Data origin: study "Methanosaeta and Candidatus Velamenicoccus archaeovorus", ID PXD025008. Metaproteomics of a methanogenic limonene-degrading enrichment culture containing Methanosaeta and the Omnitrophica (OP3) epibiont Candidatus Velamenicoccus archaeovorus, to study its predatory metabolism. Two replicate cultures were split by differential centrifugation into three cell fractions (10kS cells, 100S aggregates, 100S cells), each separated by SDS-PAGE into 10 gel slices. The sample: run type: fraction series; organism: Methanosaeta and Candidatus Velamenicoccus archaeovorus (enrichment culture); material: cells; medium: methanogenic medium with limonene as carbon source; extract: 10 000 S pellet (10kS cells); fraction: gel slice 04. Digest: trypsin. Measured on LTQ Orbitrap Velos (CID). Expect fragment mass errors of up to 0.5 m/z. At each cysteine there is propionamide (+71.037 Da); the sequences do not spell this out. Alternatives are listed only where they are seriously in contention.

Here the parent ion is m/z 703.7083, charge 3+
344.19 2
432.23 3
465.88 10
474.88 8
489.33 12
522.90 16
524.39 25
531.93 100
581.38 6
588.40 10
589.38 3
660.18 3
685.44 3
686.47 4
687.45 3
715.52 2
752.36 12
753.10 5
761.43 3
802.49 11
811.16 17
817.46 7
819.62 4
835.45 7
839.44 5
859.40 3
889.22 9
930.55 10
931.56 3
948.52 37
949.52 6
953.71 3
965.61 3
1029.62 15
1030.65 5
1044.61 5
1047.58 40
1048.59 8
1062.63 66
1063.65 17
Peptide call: FTLADGETLVPYTLVGVEGK
How sure: 99%
Also possible: none found
Elemental formula: C97H153N21O31
Calculated monoisotopic mass: 2108.1041 Da
Precursor mass error: -0.5 ppm
Intensity explained: 88%
Bond coverage: 10 of 19
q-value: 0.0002
Labelled peaks: 344.19 b3-H2O, 432.23 y4, 489.33 y5, 522.90 y10-H2O^2, 524.39 b10^2, 531.93 y10^2, 581.38 y11^2, 588.40 y6, 589.38 y6 M+1, 761.43 b14^2, 802.49 y8, 811.16 b15^2, 817.46 b8-H2O, 835.45 b8, 889.22 b17^2, 930.55 b9-H2O, 931.56 b9-H2O M+1, 948.52 b9, 949.52 b9 M+1, 953.71 b18^2, 965.61 y9, 1029.62 b10-H2O, 1030.65 b10-H2O M+1, 1044.61 y10-H2O, 1047.58 b10, 1048.59 b10 M+1, 1062.63 y10, 1063.65 y10 M+1